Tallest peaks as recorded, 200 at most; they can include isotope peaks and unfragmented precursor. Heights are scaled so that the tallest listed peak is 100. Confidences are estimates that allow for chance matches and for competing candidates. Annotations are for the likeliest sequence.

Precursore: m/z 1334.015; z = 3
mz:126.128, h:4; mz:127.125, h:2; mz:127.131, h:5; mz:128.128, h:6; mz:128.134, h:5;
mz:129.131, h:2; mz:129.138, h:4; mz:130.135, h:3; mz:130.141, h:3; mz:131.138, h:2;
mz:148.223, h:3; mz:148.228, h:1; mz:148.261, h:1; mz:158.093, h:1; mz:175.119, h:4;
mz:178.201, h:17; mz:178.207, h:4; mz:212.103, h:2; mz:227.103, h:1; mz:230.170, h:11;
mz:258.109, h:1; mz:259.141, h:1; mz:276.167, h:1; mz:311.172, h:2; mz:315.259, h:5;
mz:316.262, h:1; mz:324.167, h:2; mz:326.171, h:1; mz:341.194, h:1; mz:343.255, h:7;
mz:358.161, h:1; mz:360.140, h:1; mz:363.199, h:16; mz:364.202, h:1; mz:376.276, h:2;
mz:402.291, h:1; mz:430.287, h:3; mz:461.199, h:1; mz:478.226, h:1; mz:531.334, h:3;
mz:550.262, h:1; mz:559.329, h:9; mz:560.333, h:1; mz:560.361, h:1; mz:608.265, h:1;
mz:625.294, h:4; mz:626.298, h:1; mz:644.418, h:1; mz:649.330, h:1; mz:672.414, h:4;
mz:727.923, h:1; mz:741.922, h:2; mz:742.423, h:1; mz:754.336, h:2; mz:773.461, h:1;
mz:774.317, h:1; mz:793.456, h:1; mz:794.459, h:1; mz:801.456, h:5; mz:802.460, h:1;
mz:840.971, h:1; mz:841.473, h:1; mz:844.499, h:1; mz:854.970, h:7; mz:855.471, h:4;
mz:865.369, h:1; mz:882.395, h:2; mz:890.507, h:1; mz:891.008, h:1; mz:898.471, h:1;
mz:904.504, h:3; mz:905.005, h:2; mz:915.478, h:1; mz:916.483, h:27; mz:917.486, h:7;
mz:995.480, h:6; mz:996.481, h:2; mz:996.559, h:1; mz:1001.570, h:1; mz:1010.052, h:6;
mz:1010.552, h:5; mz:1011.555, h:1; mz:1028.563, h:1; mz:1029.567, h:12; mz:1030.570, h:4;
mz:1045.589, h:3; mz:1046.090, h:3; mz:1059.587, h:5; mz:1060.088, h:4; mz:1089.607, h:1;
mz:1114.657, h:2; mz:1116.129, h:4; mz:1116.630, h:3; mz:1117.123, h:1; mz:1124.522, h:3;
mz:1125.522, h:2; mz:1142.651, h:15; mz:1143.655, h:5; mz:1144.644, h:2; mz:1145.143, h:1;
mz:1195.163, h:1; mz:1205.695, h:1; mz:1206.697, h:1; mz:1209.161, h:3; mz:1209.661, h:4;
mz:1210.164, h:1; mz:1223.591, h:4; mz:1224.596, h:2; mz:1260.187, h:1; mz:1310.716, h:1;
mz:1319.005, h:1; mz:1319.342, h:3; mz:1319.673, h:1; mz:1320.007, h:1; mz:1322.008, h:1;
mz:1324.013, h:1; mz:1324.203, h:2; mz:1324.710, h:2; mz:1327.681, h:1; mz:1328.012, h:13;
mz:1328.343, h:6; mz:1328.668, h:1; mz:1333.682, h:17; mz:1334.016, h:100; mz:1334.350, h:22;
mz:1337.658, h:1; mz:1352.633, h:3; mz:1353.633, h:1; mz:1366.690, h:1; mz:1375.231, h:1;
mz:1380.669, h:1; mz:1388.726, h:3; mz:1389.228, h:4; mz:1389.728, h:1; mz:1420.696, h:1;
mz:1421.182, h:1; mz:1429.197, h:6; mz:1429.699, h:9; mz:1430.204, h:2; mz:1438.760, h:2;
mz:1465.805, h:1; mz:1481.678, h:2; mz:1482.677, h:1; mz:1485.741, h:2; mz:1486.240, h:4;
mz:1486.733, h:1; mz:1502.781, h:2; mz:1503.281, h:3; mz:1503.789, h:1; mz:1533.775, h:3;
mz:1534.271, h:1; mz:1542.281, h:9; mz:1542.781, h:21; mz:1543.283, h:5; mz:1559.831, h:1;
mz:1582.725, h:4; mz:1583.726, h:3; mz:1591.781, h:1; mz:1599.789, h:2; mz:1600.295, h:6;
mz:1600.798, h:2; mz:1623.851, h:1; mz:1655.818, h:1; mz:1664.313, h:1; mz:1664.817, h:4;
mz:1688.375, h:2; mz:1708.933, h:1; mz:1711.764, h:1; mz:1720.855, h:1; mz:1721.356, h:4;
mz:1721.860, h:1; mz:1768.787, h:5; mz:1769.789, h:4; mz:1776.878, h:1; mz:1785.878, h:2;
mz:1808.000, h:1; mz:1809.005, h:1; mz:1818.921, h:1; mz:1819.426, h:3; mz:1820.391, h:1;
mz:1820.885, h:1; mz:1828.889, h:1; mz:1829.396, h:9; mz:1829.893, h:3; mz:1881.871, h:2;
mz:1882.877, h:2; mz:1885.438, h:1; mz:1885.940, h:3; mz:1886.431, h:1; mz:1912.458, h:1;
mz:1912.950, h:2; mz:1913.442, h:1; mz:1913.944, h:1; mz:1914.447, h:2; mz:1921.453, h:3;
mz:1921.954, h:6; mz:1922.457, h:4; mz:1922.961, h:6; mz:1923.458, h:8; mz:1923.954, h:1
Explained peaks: [(126.13, "reporter"), (127.13, "reporter"), (127.13, "reporter"), (128.13, "reporter"), (128.13, "reporter"), (129.13, "reporter"), (129.14, "reporter"), (130.14, "reporter"), (130.14, "reporter"), (131.14, "reporter"), (158.09, "y1-NH3"), (175.12, "y1"), (212.10, "int(PN)"), (227.10, "int(PE)"), (230.17, "cleaved tag"), (258.11, "int(QE)"), (259.14, "y2-NH3"), (276.17, "y2"), (311.17, "int(VPN)"), (315.26, "a1"), (316.26, "a1 13C"), (326.17, "int(PEV)"), (341.19, "int(PSR)"), (343.26, "b1"), (358.16, "int(LED)"), (360.14, "int(ETE)"), (363.20, "y3"), (364.20, "y3 13C"), (402.29, "a2"), (430.29, "b2"), (461.20, "y4-NH3"), (478.23, "y4"), (531.33, "a3"), (559.33, "b3"), (560.33, "b3 13C"), (608.27, "y5-NH3"), (625.29, "y5"), (626.30, "y5 13C"), (644.42, "a4"), (672.41, "b4"), (741.92, "b11^2"), (742.42, "b11^2 13C"), (754.34, "y6"), (773.46, "a5"), (801.46, "b5"), (802.46, "b5 13C"), (854.97, "b13^2"), (855.47, "b13^2 13C"), (865.37, "y7-NH3"), (882.40, "y7"), (898.47, "b6-H2O"), (904.50, "b14^2"), (905.01, "b14^2 13C"), (916.48, "b6"), (917.49, "b6 13C"), (995.48, "y8"), (996.48, "y8 13C"), (1001.57, "a7"), (1010.05, "b16^2"), (1010.55, "b16^2 13C"), (1029.57, "b7"), (1030.57, "b7 13C"), (1059.59, "b17^2"), (1060.09, "b17^2 13C"), (1114.66, "a8"), (1116.13, "b18^2"), (1116.63, "b18^2 13C"), (1117.12, "b18^2 13C2"), (1124.52, "y9"), (1125.52, "y9 13C"), (1142.65, "b8"), (1143.66, "b8 13C"), (1144.64, "b19^2"), (1145.14, "b19^2 13C"), (1209.16, "b20^2"), (1209.66, "b20^2 13C"), (1210.16, "b20^2 13C2"), (1223.59, "y10"), (1224.60, "y10 13C"), (1324.20, "b22^2"), (1324.71, "b22^2 13C"), (1327.68, "p-H2O^3"), (1328.01, "p-NH3^3"), (1328.34, "p-NH3^3 13C"), (1328.67, "p-NH3^3 13C2"), (1333.68, "p^3"), (1334.02, "p^3 13C"), (1334.35, "p^3 13C2"), (1352.63, "y11"), (1353.63, "y11 13C"), (1380.67, "y24^2"), (1388.73, "b23^2"), (1389.23, "b23^2 13C"), (1389.73, "b23^2 13C2"), (1420.70, "y25-NH3^2"), (1429.20, "y25^2"), (1429.70, "y25^2 13C"), (1430.20, "y25^2 13C2"), (1465.81, "b11-NH3"), (1481.68, "y12"), (1482.68, "y12 13C"), (1485.74, "y26^2"), (1486.24, "y26^2 13C"), (1486.73, "y26^2 13C2"), (1502.78, "b25^2"), (1503.28, "b25^2 13C"), (1503.79, "b25^2 13C2"), (1533.78, "y27-NH3^2"), (1534.27, "y27-NH3^2 13C"), (1542.28, "y27^2"), (1542.78, "y27^2 13C"), (1543.28, "y27^2 13C2"), (1582.73, "y13"), (1583.73, "y13 13C"), (1599.79, "y28^2"), (1600.30, "y28^2 13C"), (1600.80, "y28^2 13C2"), (1664.31, "y29^2"), (1664.82, "y29^2 13C"), (1708.93, "b13"), (1711.76, "y14"), (1720.86, "y30^2"), (1721.36, "y30^2 13C"), (1721.86, "y30^2 13C2"), (1768.79, "y15"), (1769.79, "y15 13C"), (1776.88, "y31-NH3^2"), (1808.00, "b14"), (1809.01, "b14 13C"), (1818.92, "b30^2"), (1819.43, "b30^2 13C"), (1820.39, "y32-NH3^2"), (1820.89, "y32-NH3^2 13C"), (1828.89, "y32^2"), (1829.40, "y32^2 13C"), (1829.89, "y32^2 13C2"), (1881.87, "y16"), (1882.88, "y16 13C")]
Interpretation: [TMT6plex]-LSELEDLLPSRPEVPNVIGETEEVELQEFDSTR isolated at M+1
Confidence: fairly high, 90%
PTMs: a TMT 6/10/11-plex tag on the N-terminus
Theoretical neutral mass: 3998.0211 Da
Explained intensity: 84%
Bonds covered: 29 of 32
Order not fixed by the main ion series: S10-R11, P12-E13, P15-N16

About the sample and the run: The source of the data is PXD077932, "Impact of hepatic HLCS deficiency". The sample was sourced from Mus musculus. Liver lysed in 8 M urea/TEAB, digested with LysC and trypsin, TMT 10-plex labelled, basic pH reverse-phase fractionation into 24 fractions, each run 2 h on Easy nLC 1200 with Orbitrap Fusion Lumos, HCD MS2. Protease: trypsin. Mass spectrometer Orbitrap Fusion Lumos, fragmentation HCD.